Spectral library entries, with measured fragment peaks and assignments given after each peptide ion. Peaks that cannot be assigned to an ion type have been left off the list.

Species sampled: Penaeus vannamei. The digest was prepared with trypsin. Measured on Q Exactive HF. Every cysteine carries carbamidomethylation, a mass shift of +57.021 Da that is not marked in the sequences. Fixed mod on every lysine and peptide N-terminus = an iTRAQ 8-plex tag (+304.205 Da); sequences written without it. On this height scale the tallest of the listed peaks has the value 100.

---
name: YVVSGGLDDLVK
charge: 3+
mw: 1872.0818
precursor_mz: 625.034
peaks:
  - [136.075, 22, "immonium Y"]
  - [201.124, 7, "int. LD-CO"]
  - [229.118, 7, "int. LD"]
  - [344.143, 6, "int. LDD"]
  - [440.275, 5, "a1"]
  - [451.314, 100, "y1"]
  - [468.273, 30, "b1"]
  - [539.344, 5, "a2"]
  - [550.384, 48, "y2"]
  - [567.342, 43, "b2"]
  - [663.469, 5, "y3"]
  - [666.410, 30, "b3"]
  - [753.437, 11, "b4"]
  - [761.463, 5, "y4-NH3"]
  - [778.494, 5, "y4"]
  - [867.486, 30, "b6"]
  - [893.523, 6, "y5"]
  - [1210.621, 29, "b9"]
Reliability: high, 99%

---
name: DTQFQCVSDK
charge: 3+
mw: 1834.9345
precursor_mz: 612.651
peaks:
  - [101.071, 17, "immonium Q"]
  - [133.043, 26, "immonium C(cam)"]
  - [420.236, 41, "b1"]
  - [451.314, 94, "y1"]
  - [521.286, 16, "b2"]
  - [566.342, 28, "y2"]
  - [631.332, 10, "b3-H2O"]
  - [649.342, 100, "b3"]
  - [653.374, 87, "y3"]
  - [752.444, 22, "y4"]
  - [768.418, 10, "a4"]
  - [796.410, 32, "b4"]
  - [912.474, 16, "y5"]
  - [924.471, 24, "b5"]
Reliability: high, 99%

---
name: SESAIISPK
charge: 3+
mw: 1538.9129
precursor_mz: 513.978
peaks:
  - [274.688, 62, "y2++"]
  - [305.209, 30, "whole tag"]
  - [451.316, 100, "y1"]
  - [510.323, 13, "y7++"]
  - [548.369, 71, "y2"]
  - [590.303, 21, "b3-H2O"]
  - [608.316, 23, "b3"]
  - [635.402, 24, "y3"]
  - [651.361, 12, "a4"]
  - [679.352, 83, "b4"]
  - [792.438, 67, "b5"]
Reliability: high, 99%

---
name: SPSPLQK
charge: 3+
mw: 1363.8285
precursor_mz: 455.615
peaks:
  - [101.071, 7, "immonium Q"]
  - [305.209, 28, "whole tag"]
  - [339.202, 7, "int. PLQ"]
  - [392.240, 80, "b1"]
  - [395.261, 12, "y4++"]
  - [451.314, 100, "y1"]
  - [487.311, 9, "y6++"]
  - [548.333, 11, "a3"]
  - [558.316, 70, "b3-H2O"]
  - [561.362, 13, "y2-H2O"]
  - [562.348, 42, "y2-NH3"]
  - [576.327, 57, "b3"]
  - [579.374, 28, "y2"]
  - [692.464, 11, "y3"]
Reliability: high, 98%

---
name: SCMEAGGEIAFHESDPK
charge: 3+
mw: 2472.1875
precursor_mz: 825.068
peaks:
  - [102.055, 4, "immonium E"]
  - [110.071, 41, "immonium H"]
  - [187.071, 5, "int. GE"]
  - [257.138, 4, "int. FH-CO"]
  - [267.108, 9, "int. HE"]
  - [285.133, 8, "int. FH"]
  - [392.235, 7, "b1"]
  - [414.174, 4, "int. FHE"]
  - [451.310, 9, "y1"]
  - [469.166, 16, "int. HESD"]
  - [508.762, 13, "y6++"]
  - [548.364, 100, "y2"]
  - [683.310, 6, "b3"]
  - [750.421, 8, "y4"]
  - [797.867, 5, "b12++"]
  - [812.355, 10, "b4"]
  - [862.405, 16, "b13++"]
  - [879.475, 10, "y5"]
  - [883.382, 9, "b5"]
  - [961.461, 8, "y15++"]
  - [963.417, 8, "b15++"]
  - [963.919, 15, "b15++ M+1"]
  - [997.431, 8, "b7"]
  - [1016.524, 8, "y6"]
  - [1126.479, 27, "b8"]
  - [1239.569, 9, "b9"]
  - [1310.589, 12, "b10"]
  - [1457.673, 10, "b11"]
Reliability: high, 99%